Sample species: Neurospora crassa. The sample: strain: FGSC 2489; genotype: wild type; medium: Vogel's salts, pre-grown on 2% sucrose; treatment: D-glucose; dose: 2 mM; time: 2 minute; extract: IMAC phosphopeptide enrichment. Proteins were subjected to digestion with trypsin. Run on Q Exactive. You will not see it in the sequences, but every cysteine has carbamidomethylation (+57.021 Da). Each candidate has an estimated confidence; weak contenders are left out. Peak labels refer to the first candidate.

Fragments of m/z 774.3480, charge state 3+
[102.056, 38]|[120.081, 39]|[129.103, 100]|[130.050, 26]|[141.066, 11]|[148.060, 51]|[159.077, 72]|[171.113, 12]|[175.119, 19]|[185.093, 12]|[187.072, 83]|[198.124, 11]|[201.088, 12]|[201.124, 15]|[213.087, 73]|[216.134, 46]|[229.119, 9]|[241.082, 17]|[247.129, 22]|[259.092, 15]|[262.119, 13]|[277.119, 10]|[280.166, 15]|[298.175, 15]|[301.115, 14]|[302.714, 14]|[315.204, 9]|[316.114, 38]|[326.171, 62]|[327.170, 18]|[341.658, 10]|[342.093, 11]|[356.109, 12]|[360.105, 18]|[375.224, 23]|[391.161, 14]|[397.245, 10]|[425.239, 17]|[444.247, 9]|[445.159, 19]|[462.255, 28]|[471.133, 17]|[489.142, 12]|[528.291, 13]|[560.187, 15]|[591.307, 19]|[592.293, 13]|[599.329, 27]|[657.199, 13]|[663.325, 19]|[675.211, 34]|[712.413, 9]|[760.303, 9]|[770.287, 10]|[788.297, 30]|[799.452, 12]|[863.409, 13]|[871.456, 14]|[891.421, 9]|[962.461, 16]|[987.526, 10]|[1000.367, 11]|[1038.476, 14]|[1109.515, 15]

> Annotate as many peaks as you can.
{"y1": 148.060, "y2": 247.129, "y3": 375.224, "y4": 462.255, "y5": 591.307, "y9": 1038.476, "y10": 1109.515, "b2": 187.072, "b3": 316.114, "b4": 445.159, "b5": 560.187, "b6": 675.211, "b7": 788.297, "b9": 1000.367, "y1-18": 130.050, "y2-18": 229.119, "y4-18": 444.247, "b6-18": 657.199, "b7-18": 770.287, "a2": 159.077, "a7": 760.303, "int. VA": 171.113, "int. PD-28": 185.093, "int. SK-18": 198.124, "int. AE": 201.088, "int. PD": 213.087, "int. SK": 216.134, "int. EE-18": 241.082, "int. EE": 259.092, "int. NF": 262.119, "int. FE": 277.119, "int. GEN": 301.115, "int. SKV": 315.204, "int. DIP": 326.171, "int. EDD-18": 342.093, "int. EDD": 360.105, "int. ENF": 391.161, "int. PDLV": 425.239, "imm(E)": 102.056, "imm(F)": 120.081}

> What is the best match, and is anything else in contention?
DAEEDDIPDLVAGENFESKVE
Certainty: 99%
Runners-up: n/a

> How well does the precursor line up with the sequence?
Against the calculated m/z of 774.3483, the error is -0.4 ppm.

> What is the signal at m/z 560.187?
That peak, m/z 560.187, is b5: the first 5 residues (DAEED), charge 1+.